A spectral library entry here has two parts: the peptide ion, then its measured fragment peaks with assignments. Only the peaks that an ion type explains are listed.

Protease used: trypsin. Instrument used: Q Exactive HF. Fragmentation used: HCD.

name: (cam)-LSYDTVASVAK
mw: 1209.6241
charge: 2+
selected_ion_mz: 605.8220
mz: [1040.520, 953.494, 790.427, 675.406, 619.271, 574.357, 475.287, 404.249, 380.147, 258.145, 240.134, 230.150, 218.150, 201.123, 147.113, 143.118, 136.076, 130.087, 129.102, 86.097, 84.081]
height: [9, 11, 6, 7, 3, 3, 7, 7, 3, 11, 10, 8, 6, 3, 6, 100, 30, 5, 13, 17, 10]
annotation: ["y(10)", "y(9)", "y(8)", "y(7)", "b(5)-H2O", "y(6)", "y(5)", "y(4)", "YDT internal", "b(2)", "b(2)-H2O", "a(2)", "y(2)", "y(2)-NH3", "y(1)", "a(1)", "immonium Y", "y(1)-NH3", "y(1)-H2O", "immonium L/I", "immonium K-NH3"]
Confidence in the match: 90%

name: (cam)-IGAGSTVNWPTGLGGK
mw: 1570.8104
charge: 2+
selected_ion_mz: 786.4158
mz: [1401.701, 1273.649, 929.481, 815.442, 629.363, 431.261, 356.194, 299.172, 228.135, 216.098, 200.139, 143.118, 129.103]
height: [9, 18, 25, 29, 79, 17, 18, 16, 51, 15, 17, 100, 29]
annotation: ["y(15)", "y(13)", "y(9)", "y(8)", "y(7)", "y(5)", "b(4)", "b(3)", "b(2)", "AGS internal", "a(2)", "a(1)", "y(1)-H2O"]
Confidence in the match: 90%